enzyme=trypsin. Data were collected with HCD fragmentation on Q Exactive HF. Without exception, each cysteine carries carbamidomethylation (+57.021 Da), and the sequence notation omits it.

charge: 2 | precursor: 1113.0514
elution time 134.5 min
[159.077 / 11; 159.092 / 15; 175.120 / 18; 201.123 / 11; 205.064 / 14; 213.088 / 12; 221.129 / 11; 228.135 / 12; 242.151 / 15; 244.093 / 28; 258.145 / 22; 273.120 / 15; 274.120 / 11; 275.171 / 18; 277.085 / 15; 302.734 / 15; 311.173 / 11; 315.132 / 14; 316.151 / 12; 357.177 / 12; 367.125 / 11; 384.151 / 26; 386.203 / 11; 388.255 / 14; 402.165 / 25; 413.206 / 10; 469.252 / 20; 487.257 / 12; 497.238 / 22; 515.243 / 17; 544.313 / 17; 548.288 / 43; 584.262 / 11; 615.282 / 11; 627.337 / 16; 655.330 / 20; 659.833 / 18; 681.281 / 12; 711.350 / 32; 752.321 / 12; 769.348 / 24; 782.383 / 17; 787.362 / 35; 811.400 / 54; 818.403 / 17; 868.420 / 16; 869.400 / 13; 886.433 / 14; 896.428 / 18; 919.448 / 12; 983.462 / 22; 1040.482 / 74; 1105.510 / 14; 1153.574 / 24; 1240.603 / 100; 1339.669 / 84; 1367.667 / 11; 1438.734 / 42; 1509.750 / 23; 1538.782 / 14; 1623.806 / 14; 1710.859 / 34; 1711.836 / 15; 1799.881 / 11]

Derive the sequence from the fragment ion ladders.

Precursor: m/z 1113.0514; charge: 2+; neutral mass: 2224.088 Da.

y series, reading in from the C-terminus, initial value water plus a proton (19.018):
y2 275.171: +256.153 = a gap, perhaps K + Q
y3 388.255: +113.084 = L/I
y4 548.288: +160.033 = C(+57.02)
y5 711.350: +163.062 = Y
y6 782.383: +71.033 = A
y7 896.428: +114.045 = N
y8 983.462: +87.034 = S
y9 1040.482: +57.020 = G
y10 1153.574: +113.092 = L/I
y11 1240.603: +87.029 = S
y12 1339.669: +99.066 = V
y13 1438.734: +99.065 = V
y15 1623.806: +185.072 = a gap, perhaps A + N, or G + Q
MH+ exceeds the last y ion by 601.29, corresponding to a stretch that the mass alone does not identify

b series read N-terminus first; origin at a proton (1.007):
b2 159.077: +158.070 = a gap, perhaps A + S, or G + T
b? 273.120: +114.043 = perhaps N, or G + G
b? 402.165: +129.045 = E
b? 515.243: +113.078 = L/I
b? 787.362: +272.119 = a stretch that the mass alone does not identify
b? 886.433: +99.071 = V

Given the precursor mass, the b ion at 515.243 and the y ion at 1623.806 break bonds that are 87.05 apart: S

The steps fix <158.070><114.043>ELS<185.072>VVSLGSNAYCL<256.153>, where a mass stands for residues that they leave open. L stands for leucine or isoleucine, which have the same mass.

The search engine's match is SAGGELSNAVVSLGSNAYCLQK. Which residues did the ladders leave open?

158.070 Da is SA, whose residues add up to 158.069.
114.043 Da is GG, whose residues add up to 114.043.
185.072 Da is NA, whose residues add up to 185.080.
256.153 Da is QK, whose residues add up to 256.154.
The peptide's calculated mass is 2224.079 Da.

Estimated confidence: secure, 99%
Fragment matches:
159.077 → b2
201.123 → int LS
242.151 → int LQ
244.093 → int GGE
258.145 → y2-NH3
273.120 → b4
274.120 → int CL
275.171 → y2
315.132 → int AGGE
357.177 → int GGEL
384.151 → b5-H2O
386.203 → int LSNA
388.255 → y3
402.165 → b5
497.238 → b6-H2O
515.243 → b6
548.288 → y4
584.262 → b7-H2O
711.350 → y5
769.348 → b9-H2O
782.383 → y6
787.362 → b9
868.420 → b10-H2O
869.400 → b10-NH3
886.433 → b10
896.428 → y7
983.462 → y8
1040.482 → y9
1153.574 → y10
1240.603 → y11
1339.669 → y12
1438.734 → y13
1509.750 → y14
1623.806 → y15
1710.859 → y16